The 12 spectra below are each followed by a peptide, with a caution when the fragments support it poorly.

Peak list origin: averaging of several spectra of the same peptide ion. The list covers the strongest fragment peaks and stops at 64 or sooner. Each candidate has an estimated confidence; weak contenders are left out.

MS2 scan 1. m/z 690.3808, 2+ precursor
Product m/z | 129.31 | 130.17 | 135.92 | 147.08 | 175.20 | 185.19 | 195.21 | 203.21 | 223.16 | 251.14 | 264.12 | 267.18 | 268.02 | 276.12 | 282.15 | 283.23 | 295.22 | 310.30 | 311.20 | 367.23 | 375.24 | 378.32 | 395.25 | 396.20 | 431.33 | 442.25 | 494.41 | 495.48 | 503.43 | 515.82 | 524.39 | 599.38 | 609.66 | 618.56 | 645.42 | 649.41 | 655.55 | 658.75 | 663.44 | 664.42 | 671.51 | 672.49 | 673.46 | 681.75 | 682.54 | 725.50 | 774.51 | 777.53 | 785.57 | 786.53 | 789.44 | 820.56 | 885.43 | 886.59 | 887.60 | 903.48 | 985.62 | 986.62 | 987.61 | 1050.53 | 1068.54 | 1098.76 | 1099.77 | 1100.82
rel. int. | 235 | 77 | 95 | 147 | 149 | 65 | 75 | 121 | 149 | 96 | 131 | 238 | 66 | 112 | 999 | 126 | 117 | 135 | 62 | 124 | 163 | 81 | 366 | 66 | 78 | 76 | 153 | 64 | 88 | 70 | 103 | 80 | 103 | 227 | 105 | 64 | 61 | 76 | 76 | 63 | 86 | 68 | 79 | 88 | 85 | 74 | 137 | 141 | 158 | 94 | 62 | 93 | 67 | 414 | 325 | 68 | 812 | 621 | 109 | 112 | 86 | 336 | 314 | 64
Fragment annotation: y1 175.20, y4 524.39, y5 671.51, y6 785.57, y7 886.59, y8 985.62, y9 1098.76, y10²⁺ 618.56, b3 282.15, b4 395.25, b5 494.41, b3-H2O 264.12, a4 367.23, precursor-H2O²⁺ 681.75, b4 M+1 396.20, b5 M+1 495.48, y6 M+1 786.53, y8 M+1 986.62
Interpretation: SGHIVTNFHVIR
Estimated confidence: 0.99

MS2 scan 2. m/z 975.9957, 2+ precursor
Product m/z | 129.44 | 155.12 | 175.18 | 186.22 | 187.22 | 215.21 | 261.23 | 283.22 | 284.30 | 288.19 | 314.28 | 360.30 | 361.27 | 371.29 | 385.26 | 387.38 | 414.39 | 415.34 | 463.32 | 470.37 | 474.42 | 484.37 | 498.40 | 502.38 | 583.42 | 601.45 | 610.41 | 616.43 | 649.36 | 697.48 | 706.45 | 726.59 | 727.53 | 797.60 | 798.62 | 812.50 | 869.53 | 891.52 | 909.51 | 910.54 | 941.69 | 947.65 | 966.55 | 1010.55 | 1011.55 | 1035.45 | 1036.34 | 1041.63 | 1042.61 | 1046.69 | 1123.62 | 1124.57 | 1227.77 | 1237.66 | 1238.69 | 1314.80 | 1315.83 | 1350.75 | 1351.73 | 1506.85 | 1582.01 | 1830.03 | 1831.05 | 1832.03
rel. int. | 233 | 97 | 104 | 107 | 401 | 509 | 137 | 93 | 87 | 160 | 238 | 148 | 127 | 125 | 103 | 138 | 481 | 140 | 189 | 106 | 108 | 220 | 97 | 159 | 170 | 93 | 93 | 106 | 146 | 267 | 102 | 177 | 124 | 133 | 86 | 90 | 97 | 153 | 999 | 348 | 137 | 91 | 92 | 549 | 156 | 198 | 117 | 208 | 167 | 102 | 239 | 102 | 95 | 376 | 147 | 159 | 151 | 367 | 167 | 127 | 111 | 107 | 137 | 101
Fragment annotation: y3 261.23, y5 463.32, y6 610.41, y7 697.48, y8 812.50, y9 909.51, y10 1010.55, y11 1123.62, y12 1237.66, y13 1350.75, y15 1506.85, b2 215.21, b3 314.28, b5 502.38, b6 601.45, b9 941.69, y2-H2O 186.22, y9-H2O 891.52, b5-H2O 484.37, b6-H2O 583.42, a2 187.22, a5 474.42, y9 M+1 910.54, y10 M+1 1011.55, y11 M+1 1124.57, y12 M+1 1238.69, y13 M+1 1351.73
Interpretation: TLVMGVLNLTPDSFSDGGK
Estimated confidence: 0.99

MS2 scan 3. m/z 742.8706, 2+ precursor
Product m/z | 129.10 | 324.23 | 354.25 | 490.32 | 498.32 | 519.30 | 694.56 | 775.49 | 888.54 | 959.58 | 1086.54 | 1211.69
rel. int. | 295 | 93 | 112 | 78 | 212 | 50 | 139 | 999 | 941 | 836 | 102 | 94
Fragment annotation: y7 775.49, y8 888.54, y9 959.58, y11 1211.69, a5 498.32
Interpretation: TATDHAIGDEVVTR
Estimated confidence: 0.90

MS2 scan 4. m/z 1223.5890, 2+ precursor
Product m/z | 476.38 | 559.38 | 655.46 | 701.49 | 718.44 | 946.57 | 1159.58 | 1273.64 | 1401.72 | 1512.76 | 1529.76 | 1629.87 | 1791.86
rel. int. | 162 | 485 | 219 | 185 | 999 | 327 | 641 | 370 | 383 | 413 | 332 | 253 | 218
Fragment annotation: y6 718.44, y8 946.57, y12 1401.72, y12²⁺ 701.49, y13 1529.76, y15 1791.86, b6 655.46, b14 1629.87, y13-NH3 1512.76
Interpretation: TLQALQYVQENPDEVC(cam)PAGWK
Estimated confidence: 0.90

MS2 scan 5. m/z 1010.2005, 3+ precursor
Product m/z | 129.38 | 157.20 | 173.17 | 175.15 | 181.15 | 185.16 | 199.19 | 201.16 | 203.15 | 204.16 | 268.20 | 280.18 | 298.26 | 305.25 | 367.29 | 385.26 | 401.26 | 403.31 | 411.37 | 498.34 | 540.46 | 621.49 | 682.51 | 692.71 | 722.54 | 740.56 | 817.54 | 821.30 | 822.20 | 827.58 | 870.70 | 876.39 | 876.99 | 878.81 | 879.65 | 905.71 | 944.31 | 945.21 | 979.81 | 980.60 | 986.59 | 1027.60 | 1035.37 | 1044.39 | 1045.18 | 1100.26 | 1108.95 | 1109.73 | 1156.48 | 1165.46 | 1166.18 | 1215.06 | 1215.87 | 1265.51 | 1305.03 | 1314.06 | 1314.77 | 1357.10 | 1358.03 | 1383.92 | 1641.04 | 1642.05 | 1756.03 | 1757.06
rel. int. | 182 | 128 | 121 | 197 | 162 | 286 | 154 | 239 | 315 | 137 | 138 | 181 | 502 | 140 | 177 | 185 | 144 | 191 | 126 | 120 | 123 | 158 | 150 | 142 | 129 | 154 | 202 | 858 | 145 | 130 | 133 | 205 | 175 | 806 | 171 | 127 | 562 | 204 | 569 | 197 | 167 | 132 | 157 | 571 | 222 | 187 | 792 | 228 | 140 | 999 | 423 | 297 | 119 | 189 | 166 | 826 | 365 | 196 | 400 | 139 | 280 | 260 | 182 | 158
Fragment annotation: y3 305.25, y7 621.49, y9 817.54, y11 1027.60, y14 1383.92, y14²⁺ 692.71, y17 1641.04, y17²⁺ 821.30, y18 1756.03, y18²⁺ 878.81, y19²⁺ 944.31, y20²⁺ 979.81, y21²⁺ 1044.39, y22²⁺ 1108.95, y23²⁺ 1165.46, y24²⁺ 1215.06, y25²⁺ 1265.51, y26²⁺ 1314.06, y26³⁺ 876.39, y27²⁺ 1357.10, b2 203.15, b4 403.31, b2-H2O 185.16, b3-H2O 298.26, b4-H2O 385.26, b7-H2O 682.51, a2 175.15, y17 M+1 1642.05, y18 M+1 1757.06
Interpretation: TTISPTVLEEAMN(deam)GTVTVRPLPVGTSATGK
Estimated confidence: 0.99

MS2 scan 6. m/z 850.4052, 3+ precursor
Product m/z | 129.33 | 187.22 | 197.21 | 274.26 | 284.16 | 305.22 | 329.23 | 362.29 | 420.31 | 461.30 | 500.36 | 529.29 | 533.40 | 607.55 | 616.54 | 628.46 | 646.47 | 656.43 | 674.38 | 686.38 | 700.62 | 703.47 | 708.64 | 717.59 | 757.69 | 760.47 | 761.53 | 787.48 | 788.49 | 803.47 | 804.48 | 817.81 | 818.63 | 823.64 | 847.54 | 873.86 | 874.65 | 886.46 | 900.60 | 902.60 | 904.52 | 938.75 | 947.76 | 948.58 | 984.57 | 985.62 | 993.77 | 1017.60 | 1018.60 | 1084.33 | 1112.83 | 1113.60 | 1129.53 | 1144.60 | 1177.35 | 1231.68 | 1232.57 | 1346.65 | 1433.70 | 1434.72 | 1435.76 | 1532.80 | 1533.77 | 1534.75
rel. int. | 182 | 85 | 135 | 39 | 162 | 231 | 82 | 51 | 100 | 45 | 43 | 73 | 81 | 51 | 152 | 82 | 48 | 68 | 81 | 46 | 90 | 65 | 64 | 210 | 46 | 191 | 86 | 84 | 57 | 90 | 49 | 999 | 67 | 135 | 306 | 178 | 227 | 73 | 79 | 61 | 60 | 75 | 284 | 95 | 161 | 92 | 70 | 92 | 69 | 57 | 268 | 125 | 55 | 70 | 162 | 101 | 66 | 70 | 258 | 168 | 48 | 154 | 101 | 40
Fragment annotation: y3 305.22, y4 420.31, y5 533.40, y6 646.47, y7 703.47, y8 760.47, y9 847.54, y10 984.57, y11 1144.60, y12 1231.68, y12²⁺ 616.54, y13 1346.65, y14 1433.70, y14²⁺ 717.59, y15 1532.80, y16²⁺ 823.64, y17²⁺ 873.86, y18²⁺ 947.76, y20²⁺ 1084.33, y21²⁺ 1112.83, y22²⁺ 1177.35, y23³⁺ 817.81, b2 197.21, b6 656.43, b7 803.47, b8 904.52, b9 1017.60, y6-H2O 628.46, y7-NH3 686.38, y12-H2O²⁺ 607.55, y18-H2O²⁺ 938.75, y8 M+1 761.53, b7 M+1 804.48, y10 M+1 985.62, b9 M+1 1018.60, y12 M+1 1232.57, y14 M+1 1434.72, y15 M+1 1533.77
Interpretation: VPEGC(cam)LFTIVSDSC(cam)HSGGLLDSAK
Estimated confidence: 0.99

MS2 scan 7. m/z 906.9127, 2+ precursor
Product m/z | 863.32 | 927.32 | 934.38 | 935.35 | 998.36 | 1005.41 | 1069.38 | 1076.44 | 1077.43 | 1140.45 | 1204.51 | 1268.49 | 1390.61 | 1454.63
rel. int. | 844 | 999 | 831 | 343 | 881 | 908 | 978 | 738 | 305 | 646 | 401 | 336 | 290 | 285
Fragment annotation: y8 927.32, y9 998.36, y10 1069.38, y11 1140.45, y12 1268.49, y14 1454.63, y17²⁺ 863.32, b13 1204.51
Interpretation: SSLAGEQAAAGNFDTAM(ox)R
Estimated confidence: 0.90

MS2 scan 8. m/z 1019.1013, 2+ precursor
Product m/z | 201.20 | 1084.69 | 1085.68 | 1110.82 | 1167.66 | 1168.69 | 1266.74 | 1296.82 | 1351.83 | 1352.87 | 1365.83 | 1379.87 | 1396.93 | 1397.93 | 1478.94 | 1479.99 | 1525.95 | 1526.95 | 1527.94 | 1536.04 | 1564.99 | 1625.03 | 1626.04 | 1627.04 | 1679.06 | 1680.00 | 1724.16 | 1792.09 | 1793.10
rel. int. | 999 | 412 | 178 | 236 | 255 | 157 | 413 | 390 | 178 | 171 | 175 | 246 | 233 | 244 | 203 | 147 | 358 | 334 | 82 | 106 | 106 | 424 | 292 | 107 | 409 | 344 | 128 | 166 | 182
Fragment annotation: y13 1396.93, y14 1525.95, y15 1625.03, y16 1724.16, b2 201.20, b10 1084.69, b13 1351.83, b16 1679.06, b17 1792.09, y13-NH3 1379.87, a15 1536.04, b10 M+1 1085.68, b13 M+1 1352.87, y13 M+1 1397.93, y14 M+1 1526.95, y15 M+1 1626.04, b16 M+1 1680.00, b17 M+1 1793.10
Interpretation: SLLVVETADRPGLLVDLVK
Estimated confidence: 0.99

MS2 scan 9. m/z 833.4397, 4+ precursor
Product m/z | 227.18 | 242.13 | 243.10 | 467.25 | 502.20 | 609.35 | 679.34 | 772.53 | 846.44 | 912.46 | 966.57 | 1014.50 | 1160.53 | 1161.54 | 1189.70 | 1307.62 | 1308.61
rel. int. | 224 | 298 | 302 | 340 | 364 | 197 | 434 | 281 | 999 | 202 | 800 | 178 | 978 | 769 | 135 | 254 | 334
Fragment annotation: y10 1160.53, y11 1307.62, y17²⁺ 966.57, b7 679.34, y10 M+1 1161.54
Interpretation: VLKPLGAVTTGSQFLEPDGLFPNHIPNPEDK
Estimated confidence: 0.60

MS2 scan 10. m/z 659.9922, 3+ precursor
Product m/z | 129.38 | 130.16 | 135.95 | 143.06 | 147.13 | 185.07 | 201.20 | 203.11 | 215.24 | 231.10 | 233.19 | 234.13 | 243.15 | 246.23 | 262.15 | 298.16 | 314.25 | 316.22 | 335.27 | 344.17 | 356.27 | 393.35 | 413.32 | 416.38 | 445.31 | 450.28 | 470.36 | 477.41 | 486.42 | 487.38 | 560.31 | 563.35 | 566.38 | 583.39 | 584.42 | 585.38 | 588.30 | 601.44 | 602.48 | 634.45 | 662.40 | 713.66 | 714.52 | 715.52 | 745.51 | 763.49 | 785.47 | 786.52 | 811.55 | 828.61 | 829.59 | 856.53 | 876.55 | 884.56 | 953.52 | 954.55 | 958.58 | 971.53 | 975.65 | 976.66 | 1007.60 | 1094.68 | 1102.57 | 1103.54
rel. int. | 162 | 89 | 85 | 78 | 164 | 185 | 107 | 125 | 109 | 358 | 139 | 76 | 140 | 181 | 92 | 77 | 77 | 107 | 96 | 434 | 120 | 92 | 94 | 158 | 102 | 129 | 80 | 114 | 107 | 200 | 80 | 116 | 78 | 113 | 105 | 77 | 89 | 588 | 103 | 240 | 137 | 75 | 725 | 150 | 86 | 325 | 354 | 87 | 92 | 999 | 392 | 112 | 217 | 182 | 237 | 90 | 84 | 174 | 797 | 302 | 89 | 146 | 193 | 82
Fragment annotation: y1 147.13, y3 335.27, y4 450.28, y5 563.35, y6 634.45, y7 763.49, y8 876.55, y9 1007.60, y10 1094.68, b5 585.38, b6 714.52, b7 785.47, b7²⁺ 393.35, b8 884.56, b9 971.53, b9²⁺ 486.42, b10 1102.57, y7-H2O 745.51, b9-H2O 953.52, b9-H2O²⁺ 477.41, a8 856.53, b6 M+1 715.52, b7 M+1 786.52, b9-H2O M+1 954.55, b10 M+1 1103.54
Interpretation: RPEMAEAVSMLEAIDTSK
Estimated confidence: 0.99

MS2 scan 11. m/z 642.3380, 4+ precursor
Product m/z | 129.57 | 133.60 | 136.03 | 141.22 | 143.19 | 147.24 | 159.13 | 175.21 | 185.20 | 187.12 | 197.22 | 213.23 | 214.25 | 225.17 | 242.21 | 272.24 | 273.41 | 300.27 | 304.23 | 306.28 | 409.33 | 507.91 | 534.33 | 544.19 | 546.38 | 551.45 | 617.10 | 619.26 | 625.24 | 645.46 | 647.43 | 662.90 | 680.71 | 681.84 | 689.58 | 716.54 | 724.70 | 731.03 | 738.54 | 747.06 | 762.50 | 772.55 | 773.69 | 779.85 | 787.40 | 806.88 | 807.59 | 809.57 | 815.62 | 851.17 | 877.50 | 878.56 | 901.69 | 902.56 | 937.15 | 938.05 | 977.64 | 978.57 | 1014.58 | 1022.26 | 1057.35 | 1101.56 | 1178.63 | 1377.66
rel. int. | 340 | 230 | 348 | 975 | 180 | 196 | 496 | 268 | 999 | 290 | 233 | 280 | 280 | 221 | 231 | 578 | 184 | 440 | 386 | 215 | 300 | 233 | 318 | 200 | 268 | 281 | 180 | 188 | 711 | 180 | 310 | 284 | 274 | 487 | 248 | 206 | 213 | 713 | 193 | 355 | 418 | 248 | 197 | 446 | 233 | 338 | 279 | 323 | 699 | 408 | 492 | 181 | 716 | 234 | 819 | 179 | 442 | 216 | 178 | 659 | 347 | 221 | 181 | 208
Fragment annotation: y1 147.24, y3 409.33, y5 625.24, y6 738.54, y7 809.57, y9 977.64, y10²⁺ 546.38, y11 1178.63, y15²⁺ 806.88, y19²⁺ 1057.35, b2 213.23, a2 185.20, imm. Y 136.03, y9 M+1 978.57
Interpretation: VIQIFESHPSLHSNPAALSEYVK
Estimated confidence: 0.99

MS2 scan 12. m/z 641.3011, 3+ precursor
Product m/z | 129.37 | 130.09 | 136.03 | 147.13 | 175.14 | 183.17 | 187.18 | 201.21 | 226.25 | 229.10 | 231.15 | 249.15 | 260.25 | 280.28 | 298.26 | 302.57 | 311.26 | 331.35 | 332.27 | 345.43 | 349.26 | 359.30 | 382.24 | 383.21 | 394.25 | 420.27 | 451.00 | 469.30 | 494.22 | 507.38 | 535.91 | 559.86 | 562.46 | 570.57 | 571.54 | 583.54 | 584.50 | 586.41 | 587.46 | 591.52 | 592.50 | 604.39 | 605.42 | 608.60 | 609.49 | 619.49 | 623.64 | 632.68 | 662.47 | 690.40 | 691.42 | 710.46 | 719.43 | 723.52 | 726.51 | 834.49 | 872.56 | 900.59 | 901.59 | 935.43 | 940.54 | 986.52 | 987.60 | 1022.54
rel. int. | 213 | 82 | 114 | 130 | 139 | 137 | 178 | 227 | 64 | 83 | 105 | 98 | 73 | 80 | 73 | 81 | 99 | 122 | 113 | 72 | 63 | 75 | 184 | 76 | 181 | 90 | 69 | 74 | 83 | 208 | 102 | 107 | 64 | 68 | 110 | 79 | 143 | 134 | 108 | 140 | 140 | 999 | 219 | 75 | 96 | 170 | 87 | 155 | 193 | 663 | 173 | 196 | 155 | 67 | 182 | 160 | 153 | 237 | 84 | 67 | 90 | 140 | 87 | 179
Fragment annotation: y3 349.26, y4 420.27, y5 507.38, y6 604.39, y7 719.43, y8 834.49, y9 935.43, y10 1022.54, b3 359.30, b5 619.49, b6 690.40, b7²⁺ 394.25, b8 900.59, b8²⁺ 451.00, b9²⁺ 494.22, y6-H2O 586.41, b10-H2O²⁺ 535.91, a6 662.47, a8 872.56, y1 or a2 175.14, a3 or y3-H2O 331.35, imm. Y 136.03, y6 M+1 605.42, b6 M+1 691.42, b8 M+1 901.59
Interpretation: SDRPYAPLSTDDPSASSR
Estimated confidence: 0.99

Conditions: The material is from Zea mays. The fragmentation method was HCD. Fragment masses are of low resolution, good to about 0.5 m/z.